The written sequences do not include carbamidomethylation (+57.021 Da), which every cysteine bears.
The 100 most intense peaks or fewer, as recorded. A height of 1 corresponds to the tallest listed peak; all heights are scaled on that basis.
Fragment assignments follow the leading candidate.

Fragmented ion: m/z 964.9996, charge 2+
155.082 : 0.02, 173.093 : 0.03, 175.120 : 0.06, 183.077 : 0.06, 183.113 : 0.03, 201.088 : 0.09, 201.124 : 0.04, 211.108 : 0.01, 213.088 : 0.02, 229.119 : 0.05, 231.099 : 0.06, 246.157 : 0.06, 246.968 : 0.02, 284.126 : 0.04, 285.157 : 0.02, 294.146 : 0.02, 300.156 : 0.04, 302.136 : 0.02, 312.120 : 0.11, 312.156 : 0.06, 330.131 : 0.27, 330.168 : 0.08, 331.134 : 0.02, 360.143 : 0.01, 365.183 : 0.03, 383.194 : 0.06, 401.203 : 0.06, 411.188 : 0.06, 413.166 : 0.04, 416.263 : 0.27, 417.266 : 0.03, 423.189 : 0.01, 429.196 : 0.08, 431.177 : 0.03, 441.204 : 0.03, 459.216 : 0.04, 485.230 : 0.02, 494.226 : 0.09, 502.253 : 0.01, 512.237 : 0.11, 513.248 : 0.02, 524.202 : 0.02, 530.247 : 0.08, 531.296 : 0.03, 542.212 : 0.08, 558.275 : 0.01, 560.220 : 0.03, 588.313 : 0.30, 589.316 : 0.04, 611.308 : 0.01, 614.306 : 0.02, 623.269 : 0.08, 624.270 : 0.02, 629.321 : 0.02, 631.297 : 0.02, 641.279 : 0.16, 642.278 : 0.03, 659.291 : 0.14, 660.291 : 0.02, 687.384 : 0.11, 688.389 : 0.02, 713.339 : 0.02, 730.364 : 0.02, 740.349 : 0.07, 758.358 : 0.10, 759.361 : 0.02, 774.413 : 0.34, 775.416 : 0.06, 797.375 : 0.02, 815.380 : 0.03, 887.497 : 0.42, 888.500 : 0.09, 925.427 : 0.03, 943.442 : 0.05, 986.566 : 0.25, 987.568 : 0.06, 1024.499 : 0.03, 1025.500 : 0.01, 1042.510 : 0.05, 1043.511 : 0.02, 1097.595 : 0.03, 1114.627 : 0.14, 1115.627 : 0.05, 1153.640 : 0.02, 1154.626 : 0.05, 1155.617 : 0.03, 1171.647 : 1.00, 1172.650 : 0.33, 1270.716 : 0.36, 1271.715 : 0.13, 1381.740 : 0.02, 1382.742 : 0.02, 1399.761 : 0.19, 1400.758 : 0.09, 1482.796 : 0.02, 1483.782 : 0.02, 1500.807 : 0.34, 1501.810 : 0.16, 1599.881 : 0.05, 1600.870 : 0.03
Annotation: [(173.093, "a2"), (175.120, "y1"), (183.077, "b2-H2O"), (183.113, "int(VT-H2O)"), (201.088, "b2"), (201.124, "int(VT)"), (211.108, "int(EV-H2O)"), (213.088, "int(TE-H2O)"), (229.119, "int(EV)"), (231.099, "int(TE)"), (246.157, "y2"), (285.157, "int(VGQ)"), (300.156, "int(AEV)"), (302.136, "a3"), (312.120, "b3-H2O"), (312.156, "int(EVT-H2O)"), (330.131, "b3"), (330.168, "int(EVT)"), (331.134, "b3 iso1"), (401.203, "a4"), (411.188, "b4-H2O"), (416.263, "y4"), (417.266, "y4 iso1"), (429.196, "b4"), (502.253, "a5"), (512.237, "b5-H2O"), (530.247, "b5"), (531.296, "y5"), (588.313, "y6"), (589.316, "y6 iso1"), (631.297, "a6"), (641.279, "b6-H2O"), (642.278, "b6-H2O iso1"), (659.291, "b6"), (660.291, "b6 iso1"), (687.384, "y7"), (688.389, "y7 iso1"), (730.364, "a7"), (740.349, "b7-H2O"), (758.358, "b7"), (759.361, "b7 iso1"), (774.413, "y8"), (775.416, "y8 iso1"), (797.375, "b8-H2O"), (815.380, "b8"), (887.497, "y9"), (888.500, "y9 iso1"), (925.427, "b9-H2O"), (943.442, "b9"), (986.566, "y10"), (987.568, "y10 iso1"), (1024.499, "b10-H2O"), (1025.500, "b10-H2O iso1"), (1042.510, "b10"), (1043.511, "b10 iso1"), (1097.595, "y11-NH3"), (1114.627, "y11"), (1115.627, "y11 iso1"), (1153.640, "y12-H2O"), (1154.626, "y12-NH3"), (1171.647, "y12"), (1172.650, "y12 iso1"), (1270.716, "y13"), (1271.715, "y13 iso1"), (1381.740, "y14-H2O"), (1382.742, "y14-H2O iso1"), (1399.761, "y14"), (1400.758, "y14 iso1"), (1482.796, "y15-H2O"), (1483.782, "y15-NH3"), (1500.807, "y15"), (1501.810, "y15 iso1"), (1599.881, "y16")]
Candidates, best first:
* EAEVTEVGQVLSVGDGIAR (almost certain)
Modifications: none | Chemical formula: C81H137N23O31 | Calculated monoisotopic mass: 1927.9851 Da | Cleavages seen: 16 of 18 | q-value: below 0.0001

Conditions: Proteins were subjected to digestion with trypsin. Acquisition instrument: Q Exactive.